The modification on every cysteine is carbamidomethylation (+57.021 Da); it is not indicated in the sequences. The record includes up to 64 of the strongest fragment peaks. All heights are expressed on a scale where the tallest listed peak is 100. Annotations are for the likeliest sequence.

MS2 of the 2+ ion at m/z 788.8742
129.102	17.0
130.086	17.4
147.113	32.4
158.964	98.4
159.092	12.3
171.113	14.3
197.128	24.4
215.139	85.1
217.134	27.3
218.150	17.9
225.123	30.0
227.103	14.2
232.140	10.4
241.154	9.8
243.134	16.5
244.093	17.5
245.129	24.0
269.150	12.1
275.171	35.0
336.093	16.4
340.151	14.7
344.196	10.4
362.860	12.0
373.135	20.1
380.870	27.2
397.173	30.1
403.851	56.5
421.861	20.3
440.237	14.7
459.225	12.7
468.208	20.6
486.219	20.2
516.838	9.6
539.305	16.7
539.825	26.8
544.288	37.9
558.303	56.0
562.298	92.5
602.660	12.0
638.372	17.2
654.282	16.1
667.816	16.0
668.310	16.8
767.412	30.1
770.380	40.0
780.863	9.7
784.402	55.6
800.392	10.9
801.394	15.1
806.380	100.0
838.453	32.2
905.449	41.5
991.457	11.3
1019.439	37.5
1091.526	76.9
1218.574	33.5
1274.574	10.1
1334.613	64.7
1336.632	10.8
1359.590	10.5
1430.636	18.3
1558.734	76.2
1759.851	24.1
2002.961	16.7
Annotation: y1 = 147.11, y2 = 218.15, y3 = 275.17, y5 = 558.30, y7 = 806.38, y8 = 905.45, y9 = 1091.53, y12 = 1334.61, y12(2+) = 667.82, b2 = 243.13, b5 = 486.22, b9 = 1019.44, b12 = 1359.59, b13 = 1430.64, y1-18 = 129.10, y1-17 = 130.09, b2-18 = 225.12, b3-18 = 340.15, b4-18 = 397.17, b5-18 = 468.21, b6-18 = 654.28, a2 = 215.14, int(VP) = 197.13, int(DGA) = 244.09, immonium W = 159.09
Top candidate: EIDGAWVPEPWGAK, carrying a sodium ion in place of a proton (+21.982 Da) at an undetermined site
Match confidence: 90%
Measured neutral mass: 1575.734 Da

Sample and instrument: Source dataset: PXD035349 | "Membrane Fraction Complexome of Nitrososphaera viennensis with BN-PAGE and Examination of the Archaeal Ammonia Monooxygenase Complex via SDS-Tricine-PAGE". The sample is from Nitrososphaera viennensis EN76. Recorded for this sample: strain: EN76; material: membrane fraction; medium: freshwater medium with ammonium chloride and pyruvate; setting: continuous bioreactor culture; extract: n-dodecyl-beta-D-maltoside solubilised membrane proteins, gel bands. Digested with trypsin. The spectra were recorded on Q Exactive HF. These are deconvoluted peaks, so an ion of higher charge, the precursor included, can appear at its 1+ m/z.